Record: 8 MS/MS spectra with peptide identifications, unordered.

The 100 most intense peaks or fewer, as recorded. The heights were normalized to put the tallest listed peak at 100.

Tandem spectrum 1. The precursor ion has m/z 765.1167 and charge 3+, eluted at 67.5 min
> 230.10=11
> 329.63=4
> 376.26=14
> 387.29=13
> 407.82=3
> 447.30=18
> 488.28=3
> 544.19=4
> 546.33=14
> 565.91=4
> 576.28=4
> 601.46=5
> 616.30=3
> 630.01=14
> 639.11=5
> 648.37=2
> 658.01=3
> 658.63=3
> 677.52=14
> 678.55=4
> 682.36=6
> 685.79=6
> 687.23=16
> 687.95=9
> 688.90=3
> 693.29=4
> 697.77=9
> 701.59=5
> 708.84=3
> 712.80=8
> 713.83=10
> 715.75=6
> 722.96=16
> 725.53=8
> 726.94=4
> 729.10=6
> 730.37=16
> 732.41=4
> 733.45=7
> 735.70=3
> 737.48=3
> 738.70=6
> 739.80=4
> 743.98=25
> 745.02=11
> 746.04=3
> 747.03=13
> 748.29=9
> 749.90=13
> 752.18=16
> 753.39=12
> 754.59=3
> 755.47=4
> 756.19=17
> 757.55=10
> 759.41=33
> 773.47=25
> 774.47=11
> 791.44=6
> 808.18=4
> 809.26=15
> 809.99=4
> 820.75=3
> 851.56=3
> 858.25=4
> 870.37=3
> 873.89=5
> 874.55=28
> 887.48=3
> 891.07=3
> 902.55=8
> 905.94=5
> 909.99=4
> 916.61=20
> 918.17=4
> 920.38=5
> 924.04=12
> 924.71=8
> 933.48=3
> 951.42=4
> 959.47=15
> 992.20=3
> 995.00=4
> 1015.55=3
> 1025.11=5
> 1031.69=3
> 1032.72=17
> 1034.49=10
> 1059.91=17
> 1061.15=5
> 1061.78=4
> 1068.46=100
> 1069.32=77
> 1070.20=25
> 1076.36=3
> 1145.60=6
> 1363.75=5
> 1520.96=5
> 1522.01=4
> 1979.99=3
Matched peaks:
376.26 y1
447.30 y2
546.33 y3
677.52 y4
791.44 y5
920.38 y6
1034.49 y7
1520.96 y9
773.47 b3
387.29 b3++
565.91 b4++
687.23 b6++
752.18 b7++
809.26 b8++
874.55 b9++
924.04 b10++
959.47 b11++
1145.60 y8-H2O
755.47 b3-H2O
759.41 parent-H2O+++
678.55 y4 iso1
1522.01 y9 iso1
Best candidate: [+229.1629]-AK[+229.1629]DK[+229.1629]ENENMVAK[+229.1629] (very high)
Modifications: a TMT 6/10/11-plex tag on the N-terminus, a TMT 6/10/11-plex tag on K2, a TMT 6/10/11-plex tag on K4 and a TMT 6/10/11-plex tag on K12
Backbone bonds with an ion: 9 of 11
Neutral mass: 2292.328 Da

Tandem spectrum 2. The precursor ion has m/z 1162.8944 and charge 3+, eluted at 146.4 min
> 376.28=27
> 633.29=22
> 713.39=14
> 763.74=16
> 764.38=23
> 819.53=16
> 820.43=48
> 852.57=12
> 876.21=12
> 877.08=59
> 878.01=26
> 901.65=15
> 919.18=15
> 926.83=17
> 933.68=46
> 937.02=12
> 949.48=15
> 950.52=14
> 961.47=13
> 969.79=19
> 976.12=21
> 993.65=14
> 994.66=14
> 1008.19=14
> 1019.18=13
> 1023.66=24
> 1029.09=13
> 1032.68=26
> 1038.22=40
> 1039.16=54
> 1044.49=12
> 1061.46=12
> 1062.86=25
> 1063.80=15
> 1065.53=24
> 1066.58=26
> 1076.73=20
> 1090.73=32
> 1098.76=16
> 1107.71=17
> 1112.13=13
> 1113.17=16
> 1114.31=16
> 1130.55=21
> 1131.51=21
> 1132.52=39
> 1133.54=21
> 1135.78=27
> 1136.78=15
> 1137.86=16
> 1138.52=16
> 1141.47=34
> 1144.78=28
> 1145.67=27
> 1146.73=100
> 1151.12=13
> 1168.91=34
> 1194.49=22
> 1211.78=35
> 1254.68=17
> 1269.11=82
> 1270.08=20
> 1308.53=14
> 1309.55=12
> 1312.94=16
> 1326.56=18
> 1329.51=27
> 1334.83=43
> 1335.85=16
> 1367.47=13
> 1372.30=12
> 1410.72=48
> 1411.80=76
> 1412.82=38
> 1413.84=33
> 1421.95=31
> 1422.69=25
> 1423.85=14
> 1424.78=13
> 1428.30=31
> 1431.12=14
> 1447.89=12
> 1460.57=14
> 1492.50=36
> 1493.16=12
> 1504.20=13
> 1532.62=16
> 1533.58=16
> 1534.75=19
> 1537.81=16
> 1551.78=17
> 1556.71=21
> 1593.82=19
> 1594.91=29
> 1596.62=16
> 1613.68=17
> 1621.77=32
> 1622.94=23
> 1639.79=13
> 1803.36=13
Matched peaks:
376.28 y1
633.29 y3
819.53 y4
1065.53 y6
1194.49 y7
1422.69 y9
1621.77 y11
1593.82 y24++
1639.79 b12
820.43 b12++
877.08 b13++
933.68 b14++
1090.73 b17++
1211.78 b19++
1269.11 b20++
1334.83 b21++
1492.50 b23++
1423.85 y9 iso1
1622.94 y11 iso1
Best candidate: [+229.1629]-ADLHDEEDEQDILLAQDLEDMWEQK[+229.1629] (very high)
Modifications: a TMT 6/10/11-plex tag on the N-terminus and a TMT 6/10/11-plex tag on K25
Backbone bonds with an ion: 13 of 24
Neutral mass: 3485.661 Da

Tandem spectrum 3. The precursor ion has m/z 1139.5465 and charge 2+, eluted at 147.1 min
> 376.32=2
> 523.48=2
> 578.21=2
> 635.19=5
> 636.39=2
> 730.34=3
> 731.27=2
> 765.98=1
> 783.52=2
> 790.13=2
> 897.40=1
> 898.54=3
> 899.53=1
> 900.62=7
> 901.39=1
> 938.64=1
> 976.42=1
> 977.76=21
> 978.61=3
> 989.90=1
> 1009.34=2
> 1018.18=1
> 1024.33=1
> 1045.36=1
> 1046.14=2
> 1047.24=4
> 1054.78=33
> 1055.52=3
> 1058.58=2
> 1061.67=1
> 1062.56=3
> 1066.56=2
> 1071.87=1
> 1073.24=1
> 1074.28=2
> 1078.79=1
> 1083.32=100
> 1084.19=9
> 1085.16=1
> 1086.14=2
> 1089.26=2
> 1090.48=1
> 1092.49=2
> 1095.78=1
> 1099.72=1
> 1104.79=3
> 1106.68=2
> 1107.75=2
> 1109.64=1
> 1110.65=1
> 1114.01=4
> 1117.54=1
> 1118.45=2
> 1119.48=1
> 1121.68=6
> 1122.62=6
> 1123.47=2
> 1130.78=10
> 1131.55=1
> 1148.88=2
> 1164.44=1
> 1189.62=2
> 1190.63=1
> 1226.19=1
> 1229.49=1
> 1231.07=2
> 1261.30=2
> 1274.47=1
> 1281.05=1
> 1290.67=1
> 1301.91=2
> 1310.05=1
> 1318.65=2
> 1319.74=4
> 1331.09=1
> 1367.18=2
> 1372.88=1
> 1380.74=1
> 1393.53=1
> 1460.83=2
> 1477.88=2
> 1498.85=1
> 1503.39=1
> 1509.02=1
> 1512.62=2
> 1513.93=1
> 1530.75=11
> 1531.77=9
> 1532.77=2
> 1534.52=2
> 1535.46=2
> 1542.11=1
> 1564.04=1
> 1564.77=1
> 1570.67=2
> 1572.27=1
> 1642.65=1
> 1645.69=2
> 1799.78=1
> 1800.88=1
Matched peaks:
376.32 y1
523.48 y2
898.54 y5
1318.65 y8
1530.75 y10
900.62 y13++
977.76 y15++
1054.78 y17++
1083.32 y18++
730.34 b9-H2O
1130.78 parent-H2O++
731.27 b9-H2O iso1
899.53 y5 iso1
1531.77 y10 iso1
Best candidate: [+42.0106]-AGPGPGPGDPDEQYDFLFK[+229.1629] (very high)
Modifications: acetylation on the N-terminus and a TMT 6/10/11-plex tag on K19
Backbone bonds with an ion: 9 of 18
Neutral mass: 2277.078 Da

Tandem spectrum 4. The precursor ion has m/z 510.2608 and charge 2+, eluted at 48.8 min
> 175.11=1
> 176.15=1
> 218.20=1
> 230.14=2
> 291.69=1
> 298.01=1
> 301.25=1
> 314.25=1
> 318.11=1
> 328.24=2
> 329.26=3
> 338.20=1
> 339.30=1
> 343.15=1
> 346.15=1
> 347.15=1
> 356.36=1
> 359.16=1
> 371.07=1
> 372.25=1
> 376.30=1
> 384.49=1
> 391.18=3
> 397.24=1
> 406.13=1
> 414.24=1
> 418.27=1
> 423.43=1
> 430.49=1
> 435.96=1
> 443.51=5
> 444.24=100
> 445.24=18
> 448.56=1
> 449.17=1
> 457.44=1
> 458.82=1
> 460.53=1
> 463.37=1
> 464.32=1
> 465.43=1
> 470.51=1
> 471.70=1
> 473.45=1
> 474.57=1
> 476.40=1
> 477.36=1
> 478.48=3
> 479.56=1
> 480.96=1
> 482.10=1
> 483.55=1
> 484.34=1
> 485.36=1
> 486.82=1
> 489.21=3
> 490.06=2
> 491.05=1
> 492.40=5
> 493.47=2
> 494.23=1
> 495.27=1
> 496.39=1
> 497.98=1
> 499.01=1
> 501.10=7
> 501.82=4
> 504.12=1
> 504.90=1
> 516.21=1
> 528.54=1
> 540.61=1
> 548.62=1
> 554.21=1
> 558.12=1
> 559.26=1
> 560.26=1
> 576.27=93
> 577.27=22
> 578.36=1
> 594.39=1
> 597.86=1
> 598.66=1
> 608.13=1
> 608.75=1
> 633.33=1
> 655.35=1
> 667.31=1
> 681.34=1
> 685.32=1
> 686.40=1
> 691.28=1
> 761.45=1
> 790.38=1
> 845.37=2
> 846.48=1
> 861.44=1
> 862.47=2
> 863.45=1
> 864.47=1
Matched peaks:
576.27 y5
329.26 b1
444.24 b2
501.10 parent-H2O++
445.24 b2 iso1
577.27 y5 iso1
Best candidate: [+229.1629]-VDPGSC[+57.0215]R (high)
Modifications: a TMT 6/10/11-plex tag on the N-terminus and carbamidomethylation on C6
Backbone bonds with an ion: 2 of 6
Neutral mass: 1018.507 Da

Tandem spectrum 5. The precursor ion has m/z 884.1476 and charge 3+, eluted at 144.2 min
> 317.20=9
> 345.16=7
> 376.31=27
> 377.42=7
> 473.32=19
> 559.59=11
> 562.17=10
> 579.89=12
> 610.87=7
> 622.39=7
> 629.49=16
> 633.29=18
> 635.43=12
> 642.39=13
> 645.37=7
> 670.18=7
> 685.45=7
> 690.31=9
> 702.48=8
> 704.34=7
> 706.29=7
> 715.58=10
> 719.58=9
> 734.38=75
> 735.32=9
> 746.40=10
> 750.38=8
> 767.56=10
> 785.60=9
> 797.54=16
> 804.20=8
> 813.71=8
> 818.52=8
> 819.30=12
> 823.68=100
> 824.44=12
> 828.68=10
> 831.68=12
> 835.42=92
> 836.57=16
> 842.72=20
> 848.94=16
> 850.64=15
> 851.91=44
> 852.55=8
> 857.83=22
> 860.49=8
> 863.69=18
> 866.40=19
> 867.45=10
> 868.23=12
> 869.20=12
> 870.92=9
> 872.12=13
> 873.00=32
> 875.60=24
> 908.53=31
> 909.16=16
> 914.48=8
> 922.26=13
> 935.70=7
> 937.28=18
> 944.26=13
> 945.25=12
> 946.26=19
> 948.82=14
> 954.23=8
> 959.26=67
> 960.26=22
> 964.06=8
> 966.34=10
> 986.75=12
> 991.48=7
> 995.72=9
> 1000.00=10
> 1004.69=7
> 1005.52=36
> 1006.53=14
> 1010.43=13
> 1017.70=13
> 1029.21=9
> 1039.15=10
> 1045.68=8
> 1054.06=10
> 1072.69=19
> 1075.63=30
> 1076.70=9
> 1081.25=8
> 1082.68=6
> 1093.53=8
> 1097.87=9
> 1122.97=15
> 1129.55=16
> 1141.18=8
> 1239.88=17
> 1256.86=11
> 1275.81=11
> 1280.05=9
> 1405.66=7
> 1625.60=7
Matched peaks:
734.38 y6
835.42 y7
1005.52 y9
317.20 b1
875.60 b6
1075.63 b8
1275.81 b10
823.68 b13++
851.91 b14++
908.53 b15++
959.26 b16++
818.52 y7-NH3
735.32 y6 iso1
836.57 y7 iso1
1006.53 y9 iso1
1076.70 b8 iso1
Best candidate: [+229.1629]-SPLNFSTVTVEQLGITPESFVR (high)
Modifications: a TMT 6/10/11-plex tag on the N-terminus
Backbone bonds with an ion: 8 of 21
Neutral mass: 2649.421 Da

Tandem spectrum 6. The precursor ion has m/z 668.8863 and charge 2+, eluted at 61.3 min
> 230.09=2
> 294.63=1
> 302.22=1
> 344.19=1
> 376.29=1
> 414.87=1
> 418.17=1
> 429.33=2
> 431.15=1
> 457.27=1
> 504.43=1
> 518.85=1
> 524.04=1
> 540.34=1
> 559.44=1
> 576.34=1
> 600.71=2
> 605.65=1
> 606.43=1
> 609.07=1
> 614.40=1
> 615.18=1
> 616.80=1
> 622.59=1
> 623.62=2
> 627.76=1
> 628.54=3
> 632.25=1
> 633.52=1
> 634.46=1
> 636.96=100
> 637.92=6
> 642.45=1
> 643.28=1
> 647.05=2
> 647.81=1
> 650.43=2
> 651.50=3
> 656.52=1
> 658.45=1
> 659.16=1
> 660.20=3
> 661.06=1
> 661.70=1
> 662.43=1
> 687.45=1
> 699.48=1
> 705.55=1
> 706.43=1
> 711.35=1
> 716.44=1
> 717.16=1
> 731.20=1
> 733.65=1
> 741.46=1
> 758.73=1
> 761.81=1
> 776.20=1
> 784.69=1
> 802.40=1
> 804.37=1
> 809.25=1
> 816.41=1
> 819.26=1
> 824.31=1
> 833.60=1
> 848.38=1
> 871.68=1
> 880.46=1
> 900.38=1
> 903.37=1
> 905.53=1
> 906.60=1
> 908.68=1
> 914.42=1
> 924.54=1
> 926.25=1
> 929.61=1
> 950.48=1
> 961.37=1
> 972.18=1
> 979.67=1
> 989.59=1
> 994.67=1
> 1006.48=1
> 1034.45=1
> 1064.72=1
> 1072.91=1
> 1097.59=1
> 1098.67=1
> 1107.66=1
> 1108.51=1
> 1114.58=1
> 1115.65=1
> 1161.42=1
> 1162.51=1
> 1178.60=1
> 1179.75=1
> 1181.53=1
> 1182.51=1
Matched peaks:
429.33 a2
Best candidate: [+229.1629]-NIM[+15.9949]TQQK[+229.1629] (high)
Modifications: a TMT 6/10/11-plex tag on the N-terminus, oxidation on M3 and a TMT 6/10/11-plex tag on K7
Backbone bonds with an ion: 0 of 6
Neutral mass: 1335.758 Da

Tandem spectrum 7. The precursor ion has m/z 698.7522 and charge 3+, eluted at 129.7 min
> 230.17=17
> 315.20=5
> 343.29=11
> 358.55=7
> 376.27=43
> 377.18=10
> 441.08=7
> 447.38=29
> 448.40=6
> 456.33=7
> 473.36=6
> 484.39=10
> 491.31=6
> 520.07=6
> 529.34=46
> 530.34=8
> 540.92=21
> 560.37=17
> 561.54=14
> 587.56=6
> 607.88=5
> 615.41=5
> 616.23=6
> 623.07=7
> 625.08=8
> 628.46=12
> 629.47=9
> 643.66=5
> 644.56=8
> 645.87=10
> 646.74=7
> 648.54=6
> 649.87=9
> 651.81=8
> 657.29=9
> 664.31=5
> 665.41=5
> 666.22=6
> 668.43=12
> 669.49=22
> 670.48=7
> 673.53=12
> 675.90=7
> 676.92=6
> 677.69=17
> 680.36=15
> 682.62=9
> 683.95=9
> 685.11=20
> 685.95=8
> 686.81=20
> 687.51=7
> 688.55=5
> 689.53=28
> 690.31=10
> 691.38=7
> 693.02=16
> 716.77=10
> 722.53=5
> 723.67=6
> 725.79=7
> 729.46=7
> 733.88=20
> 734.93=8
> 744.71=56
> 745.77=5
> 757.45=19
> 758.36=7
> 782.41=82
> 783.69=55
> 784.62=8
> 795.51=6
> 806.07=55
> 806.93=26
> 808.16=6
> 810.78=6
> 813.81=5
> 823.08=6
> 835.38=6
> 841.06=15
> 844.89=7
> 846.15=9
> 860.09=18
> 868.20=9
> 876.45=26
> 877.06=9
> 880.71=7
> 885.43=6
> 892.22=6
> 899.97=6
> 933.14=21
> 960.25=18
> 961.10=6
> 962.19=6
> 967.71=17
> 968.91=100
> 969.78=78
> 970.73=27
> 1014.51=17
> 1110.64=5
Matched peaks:
376.27 y1
880.71 y3
967.71 y4
540.92 y5++
669.49 y7++
733.88 y8++
783.69 y9++
841.06 y10++
876.45 y11++
343.29 b1
529.34 b3
628.46 b4
757.45 b5
885.43 b6
1014.51 b7
607.88 b9++
860.09 b11++
1110.64 b8-NH3
693.02 parent-H2O+++
377.18 y1 iso1
530.34 b3 iso1
758.36 b5 iso1
Best candidate: [+229.1629]-LADVEQELSFK[+229.1629]K[+229.1629] (very high)
Modifications: a TMT 6/10/11-plex tag on the N-terminus, a TMT 6/10/11-plex tag on K11 and a TMT 6/10/11-plex tag on K12
Backbone bonds with an ion: 10 of 11
Neutral mass: 2093.235 Da

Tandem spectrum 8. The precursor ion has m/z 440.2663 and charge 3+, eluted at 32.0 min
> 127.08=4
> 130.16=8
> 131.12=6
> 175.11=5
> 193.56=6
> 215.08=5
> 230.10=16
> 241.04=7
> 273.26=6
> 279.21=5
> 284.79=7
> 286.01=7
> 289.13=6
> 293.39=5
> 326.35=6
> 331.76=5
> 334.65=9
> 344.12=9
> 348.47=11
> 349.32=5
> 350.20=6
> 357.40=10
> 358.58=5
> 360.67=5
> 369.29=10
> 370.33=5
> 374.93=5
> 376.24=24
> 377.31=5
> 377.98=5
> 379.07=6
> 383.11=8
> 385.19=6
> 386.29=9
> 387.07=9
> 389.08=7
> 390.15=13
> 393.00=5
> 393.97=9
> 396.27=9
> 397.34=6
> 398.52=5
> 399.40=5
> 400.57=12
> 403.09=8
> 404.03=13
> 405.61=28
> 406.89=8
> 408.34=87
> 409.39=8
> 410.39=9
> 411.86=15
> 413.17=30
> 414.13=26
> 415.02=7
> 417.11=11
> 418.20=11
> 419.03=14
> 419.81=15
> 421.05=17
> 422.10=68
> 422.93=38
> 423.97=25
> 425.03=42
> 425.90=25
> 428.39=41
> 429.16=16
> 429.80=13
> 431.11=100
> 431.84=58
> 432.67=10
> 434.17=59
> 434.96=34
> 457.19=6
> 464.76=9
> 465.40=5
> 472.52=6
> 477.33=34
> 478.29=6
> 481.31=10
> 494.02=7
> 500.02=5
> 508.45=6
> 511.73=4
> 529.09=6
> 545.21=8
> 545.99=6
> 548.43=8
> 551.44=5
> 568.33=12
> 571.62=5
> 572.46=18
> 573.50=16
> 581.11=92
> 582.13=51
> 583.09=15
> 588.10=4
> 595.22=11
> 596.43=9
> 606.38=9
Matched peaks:
376.24 y1
477.33 y2
606.38 y3
431.84 y5++
386.29 b1
357.40 b4++
422.10 b5++
377.31 y1 iso1
478.29 y2 iso1
Best candidate: [+229.1629]-RAQQETK[+229.1629] (high)
Modifications: a TMT 6/10/11-plex tag on the N-terminus and a TMT 6/10/11-plex tag on K7
Backbone bonds with an ion: 5 of 6
Neutral mass: 1317.777 Da

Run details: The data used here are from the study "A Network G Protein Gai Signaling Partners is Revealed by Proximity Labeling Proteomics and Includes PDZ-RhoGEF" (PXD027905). Species: Homo sapiens. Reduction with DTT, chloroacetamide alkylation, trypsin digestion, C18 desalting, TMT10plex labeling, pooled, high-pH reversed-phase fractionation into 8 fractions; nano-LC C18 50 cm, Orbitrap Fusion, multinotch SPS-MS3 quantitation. Cleavage enzyme: trypsin. The spectra come from Orbitrap Fusion, and fragmentation was by CID. Fragment masses are of low resolution, good to about 0.5 m/z.